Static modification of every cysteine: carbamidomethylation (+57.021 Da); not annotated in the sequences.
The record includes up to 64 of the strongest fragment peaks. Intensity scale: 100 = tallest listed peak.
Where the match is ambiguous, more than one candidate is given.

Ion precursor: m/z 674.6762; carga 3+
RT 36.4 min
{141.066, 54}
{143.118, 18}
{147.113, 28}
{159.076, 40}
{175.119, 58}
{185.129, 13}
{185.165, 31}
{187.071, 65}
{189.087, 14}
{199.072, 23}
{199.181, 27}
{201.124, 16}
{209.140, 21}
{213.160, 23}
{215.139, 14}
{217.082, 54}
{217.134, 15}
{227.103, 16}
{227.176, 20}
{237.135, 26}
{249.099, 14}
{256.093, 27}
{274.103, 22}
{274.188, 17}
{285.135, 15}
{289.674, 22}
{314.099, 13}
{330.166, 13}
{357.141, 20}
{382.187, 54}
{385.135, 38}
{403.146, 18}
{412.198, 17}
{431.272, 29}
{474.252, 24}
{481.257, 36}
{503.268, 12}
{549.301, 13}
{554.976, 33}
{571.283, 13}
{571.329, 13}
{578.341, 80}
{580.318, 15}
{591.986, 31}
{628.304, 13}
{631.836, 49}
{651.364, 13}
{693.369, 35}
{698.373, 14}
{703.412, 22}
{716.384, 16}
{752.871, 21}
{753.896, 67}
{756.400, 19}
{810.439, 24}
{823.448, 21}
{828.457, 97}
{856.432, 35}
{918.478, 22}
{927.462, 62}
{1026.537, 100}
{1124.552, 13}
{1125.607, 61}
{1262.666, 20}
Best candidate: ADSELPFHVVAYDFGAKR
How sure: firm
Elemental formula: C93H136N24O27
Calculated mass: 2021.0007 Da
Error: +3.0 ppm
Bonds covered: 13 of 17
Protein's organism: Aliivibrio salmonicida
Order not fixed by the main ion series: A1-D2, P6-F7, G15-K17
Assigned peaks: 175.12 y1, 431.27 y4, 578.34 y5, 289.67 y5^2, 693.37 y6, 856.43 y7, 927.46 y8, 1026.54 y9, 1125.61 y10, 1262.67 y11, 631.84 y11^2, 753.90 y13^2, 810.44 y14^2, 918.48 y16^2, 187.07 b2, 274.10 b3, 403.15 b4, 256.09 b3-H2O, 385.14 b4-H2O, 159.08 a2, 189.09 int(SE-CO), 199.07 int(SE-H2O), 209.14 int(HV-CO), 217.08 int(SE), 237.14 int(HV), 285.14 int(FH), 330.17 int(SEL), 382.19 int(PFH), 481.26 int(PFHV), 651.36 int(PFHVVA)

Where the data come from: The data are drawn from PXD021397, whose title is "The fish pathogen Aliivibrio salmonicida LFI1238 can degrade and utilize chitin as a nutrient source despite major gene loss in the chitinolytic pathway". This sample is of Aliivibrio salmonicida LFI1238 origin. Enzymatic digestion was performed using trypsin. How were the spectra acquired? On Q Exactive, using HCD.